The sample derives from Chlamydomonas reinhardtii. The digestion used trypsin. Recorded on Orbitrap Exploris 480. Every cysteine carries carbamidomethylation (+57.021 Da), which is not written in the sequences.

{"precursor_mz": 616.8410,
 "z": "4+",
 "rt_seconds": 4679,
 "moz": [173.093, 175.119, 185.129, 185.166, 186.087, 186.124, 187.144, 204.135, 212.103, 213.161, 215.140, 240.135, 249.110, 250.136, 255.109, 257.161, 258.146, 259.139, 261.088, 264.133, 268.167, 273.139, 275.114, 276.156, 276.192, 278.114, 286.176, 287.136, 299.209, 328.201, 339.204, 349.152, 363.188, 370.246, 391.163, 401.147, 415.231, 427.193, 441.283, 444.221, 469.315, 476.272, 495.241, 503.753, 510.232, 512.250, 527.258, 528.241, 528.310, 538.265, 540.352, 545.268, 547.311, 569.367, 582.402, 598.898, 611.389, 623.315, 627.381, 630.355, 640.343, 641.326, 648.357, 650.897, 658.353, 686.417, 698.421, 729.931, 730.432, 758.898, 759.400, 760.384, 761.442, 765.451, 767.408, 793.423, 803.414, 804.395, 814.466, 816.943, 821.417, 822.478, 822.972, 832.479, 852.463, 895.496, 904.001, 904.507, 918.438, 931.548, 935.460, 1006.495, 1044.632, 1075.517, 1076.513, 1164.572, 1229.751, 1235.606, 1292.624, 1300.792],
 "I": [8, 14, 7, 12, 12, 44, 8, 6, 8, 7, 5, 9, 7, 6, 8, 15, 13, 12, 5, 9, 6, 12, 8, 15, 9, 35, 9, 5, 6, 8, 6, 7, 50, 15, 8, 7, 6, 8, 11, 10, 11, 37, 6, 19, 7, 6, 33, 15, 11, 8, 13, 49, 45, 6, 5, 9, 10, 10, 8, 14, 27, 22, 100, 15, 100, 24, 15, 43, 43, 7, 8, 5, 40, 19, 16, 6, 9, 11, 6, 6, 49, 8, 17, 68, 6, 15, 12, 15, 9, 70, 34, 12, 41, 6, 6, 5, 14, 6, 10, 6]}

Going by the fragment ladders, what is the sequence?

The precursor at m/z 616.8410, charge 4+, has a neutral mass of 2463.335 Da.

Starting from water plus a proton (19.018), the y series reads from the C-terminus:
y2 276.156: +257.138 = perhaps E + K, or R + T (order unknown)
y3 363.188: +87.032 = S
y4 476.272: +113.084 = L/I
y5 547.311: +71.039 = A
y6 648.357: +101.046 = T
y7 761.442: +113.085 = L/I
y8 832.479: +71.037 = A
y9 931.548: +99.069 = V
y10 1044.632: +113.084 = L/I
y12 1229.751: +185.119 = perhaps G + K (order unknown)
y13 1300.792: +71.041 = A
Beyond the last y ion, up to the whole peptide (MH+): 1163.55 = residues not identified by this step

The b series goes from the N-terminus, and its starting value is a proton (1.007):
b? 444.221: +443.214 = residues not identified by this step
b? 545.268: +101.047 = T
b? 658.353: +113.085 = L/I
b? 821.417: +163.064 = Y
b? 935.460: +114.043 = N
b? 1006.495: +71.035 = A
b? 1164.572: +158.077 = perhaps A + S, or G + T (order unknown)
b? 1235.606: +71.034 = A
b? 1292.624: +57.018 = G

Given the precursor mass, the b ion at 1292.624 and the y ion at 1044.632 break bonds that are 128.09 apart: K

Result: [gap 443.214]TLYNA[gap 158.077]AGKLVALTALS[gap 257.138], incomplete where a mass is shown. L is written for L/I.

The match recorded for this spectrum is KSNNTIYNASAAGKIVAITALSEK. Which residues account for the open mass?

- KSNN: calculated 443.213, observed 443.214
- SA: calculated 158.069, observed 158.077
- EK: calculated 257.138, observed 257.138
Its calculated mass is 2463.333 Da, and the precursor gives 2463.335.

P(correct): 99%
Assigned peaks:
mz,ion
276.16,y2
363.19,y3
476.27,y4
547.31,y5
648.36,y6
761.44,y7
832.48,y8
931.55,y9
1044.63,y10
1229.75,y12
1300.79,y13
650.90,y13(2+)
686.42,y14(2+)
729.93,y15(2+)
765.45,y16(2+)
822.48,y17(2+)
904.00,y18(2+)
444.22,b4
545.27,b5
273.14,b5(2+)
658.35,b6
821.42,b7
935.46,b8
1006.50,b9
503.75,b9(2+)
1164.57,b11
1235.61,b12
1292.62,b13
767.41,b15(2+)
816.94,b16(2+)
852.46,b17(2+)
258.15,y2-H2O
173.09,y3-H2O(2+)
814.47,y8-H2O
895.50,y18-NH3(2+)
427.19,b4-NH3
527.26,b5-H2O
528.24,b5-NH3
264.13,b5-H2O(2+)
640.34,b6-H2O
641.33,b6-NH3
803.41,b7-H2O
804.40,b7-NH3
918.44,b8-NH3
495.24,b9-NH3(2+)
1075.52,b10-H2O
1076.51,b10-NH3
538.27,b10-H2O(2+)
758.90,b15-NH3(2+)
630.36,a6
793.42,a7
185.13,internal-AI
185.17,internal-IV-CO
186.09,internal-NA
186.12,internal-GK
187.14,internal-TI-CO
213.16,internal-IV
215.14,internal-TI
257.16,internal-AGK
268.17,internal-AIT-H2O
278.11,internal-YN
286.18,internal-AIT
287.14,internal-SAAG
299.21,internal-GKI
328.20,internal-AAGK
349.15,internal-YNA
370.25,internal-AGKI
730.43,y15(2+)+i
759.40,b15-NH3(2+)+i
904.51,y18(2+)+i